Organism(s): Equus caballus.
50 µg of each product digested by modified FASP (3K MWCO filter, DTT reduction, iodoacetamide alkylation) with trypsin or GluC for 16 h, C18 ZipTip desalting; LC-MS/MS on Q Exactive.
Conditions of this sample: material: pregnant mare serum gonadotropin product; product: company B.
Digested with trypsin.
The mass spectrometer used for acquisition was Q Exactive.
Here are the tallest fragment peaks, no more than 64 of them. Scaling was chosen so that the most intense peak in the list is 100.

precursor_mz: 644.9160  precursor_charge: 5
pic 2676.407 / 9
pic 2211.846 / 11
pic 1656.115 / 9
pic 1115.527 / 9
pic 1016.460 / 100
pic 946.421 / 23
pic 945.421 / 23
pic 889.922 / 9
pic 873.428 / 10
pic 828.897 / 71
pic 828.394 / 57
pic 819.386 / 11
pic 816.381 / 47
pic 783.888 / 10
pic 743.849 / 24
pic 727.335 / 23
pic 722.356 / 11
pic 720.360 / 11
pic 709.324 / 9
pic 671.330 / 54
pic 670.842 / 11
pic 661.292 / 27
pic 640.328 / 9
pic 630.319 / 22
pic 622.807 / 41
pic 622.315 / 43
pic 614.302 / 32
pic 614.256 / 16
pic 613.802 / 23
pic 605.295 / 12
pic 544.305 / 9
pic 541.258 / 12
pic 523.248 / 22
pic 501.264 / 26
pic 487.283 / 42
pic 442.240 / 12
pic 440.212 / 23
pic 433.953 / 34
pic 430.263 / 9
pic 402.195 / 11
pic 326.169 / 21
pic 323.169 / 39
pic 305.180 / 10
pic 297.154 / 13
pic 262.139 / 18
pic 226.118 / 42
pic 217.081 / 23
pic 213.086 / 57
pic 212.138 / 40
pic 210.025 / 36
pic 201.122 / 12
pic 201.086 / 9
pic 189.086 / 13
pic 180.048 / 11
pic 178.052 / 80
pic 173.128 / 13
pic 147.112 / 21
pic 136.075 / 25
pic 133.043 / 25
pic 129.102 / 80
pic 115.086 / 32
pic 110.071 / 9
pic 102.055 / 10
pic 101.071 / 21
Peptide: KLTSGPSSGNK[+57.0215]EPPQPDLNTVAEGETSHASK, doubtful; else KLTSGPSSGNKE[+57.0215]PPQPDLNTVAEGETSHASK, doubtful
The site of the modification is ambiguous.
Observed mass: 3219.544 Da
Annotated peaks under the best match: 147.112 y1 +K, 305.180 y3 +AS, 442.240 y4 +H, 630.319 y6 +TS, 816.381 y8 +GE, 945.421 y9 +E, 1016.460 y10 +A, 1115.527 y11 +V, 722.356 y14++ +LNT, 828.394 y16++ +PD, 430.263 b4, 487.283 b5 +G, 622.315 b12++, 670.842 b13++ +P, 129.102 y1-H2O, 819.386 y16-H2O++, 613.802 b12-NH3++, 323.169 int. PPQ, 326.169 int. PDL, 440.212 int. PDLN, 541.258 int. PDLNT, 640.328 int. PDLNTV, 101.071 imm Q, 102.055 imm E, 110.071 imm H, 614.302 b12-NH3++ iso1, 828.897 y16++ iso1, 946.421 y9 iso1